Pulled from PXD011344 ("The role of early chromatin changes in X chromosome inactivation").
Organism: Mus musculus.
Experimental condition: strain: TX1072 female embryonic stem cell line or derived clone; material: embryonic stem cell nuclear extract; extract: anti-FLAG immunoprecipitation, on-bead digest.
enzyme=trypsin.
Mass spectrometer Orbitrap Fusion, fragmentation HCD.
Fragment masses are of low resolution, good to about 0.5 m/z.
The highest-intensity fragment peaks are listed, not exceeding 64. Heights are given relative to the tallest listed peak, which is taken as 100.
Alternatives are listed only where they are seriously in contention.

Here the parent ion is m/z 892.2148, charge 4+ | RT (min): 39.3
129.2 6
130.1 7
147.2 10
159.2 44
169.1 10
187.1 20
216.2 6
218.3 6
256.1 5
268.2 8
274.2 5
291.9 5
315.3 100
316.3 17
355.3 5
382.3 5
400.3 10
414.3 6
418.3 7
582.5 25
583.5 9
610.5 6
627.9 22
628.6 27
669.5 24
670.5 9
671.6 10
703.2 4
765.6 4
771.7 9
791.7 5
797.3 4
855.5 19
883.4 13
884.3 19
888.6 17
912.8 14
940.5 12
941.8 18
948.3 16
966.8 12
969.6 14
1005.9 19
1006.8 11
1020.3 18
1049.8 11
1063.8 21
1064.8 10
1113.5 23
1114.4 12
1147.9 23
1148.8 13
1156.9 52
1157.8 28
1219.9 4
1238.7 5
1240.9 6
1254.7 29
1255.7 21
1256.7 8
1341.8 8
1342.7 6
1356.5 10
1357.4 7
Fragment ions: 147.2 [y1]; 218.3 [y2]; 315.3 [y3]; 414.3 [y4]; 582.5 [y6]; 291.9 [y6^2]; 669.5 [y7]; 855.5 [y8]; 969.6 [y9]; 1254.7 [y12]; 627.9 [y12^2]; 1341.8 [y13]; 671.6 [y13^2]; 187.1 [b2]; 274.2 [b3]; 418.3 [b5]; 883.4 [b10]; 703.2 [b15^2]; 941.8 [b20^2]; 1005.9 [b21^2]; 1113.5 [b23^2]; 1156.9 [b24^2]; 771.7 [b24^3]; 1356.5 [b28^2]; 966.8 [b29^3]; 129.2 [y1-H2O]; 130.1 [y1-NH3]; 169.1 [b2-H2O]; 256.1 [b3-H2O]; 400.3 [b5-H2O]; 1147.9 [b24-H2O^2]; 159.2 [imm(W)]; 583.5 [y6 isotope]; 670.5 [y7 isotope]; 1255.7 [y12 isotope]; 1342.7 [y13 isotope]
Best hit: SVSGSPEPAAKKPPAPPSPVQSQSPSTNWSPAVPAK - near certain
Formula: C158H249N43O51
Bonds covered: 17 of 35
Protein: Serine/arginine repetitive matrix protein 1 (Srrm1, Q52KI8)
Order not fixed by the main ion series: S1-V2, G4-S5, P6-A10, K11-A15, P16-V20, S22-Q23, P25-T27, P31-A32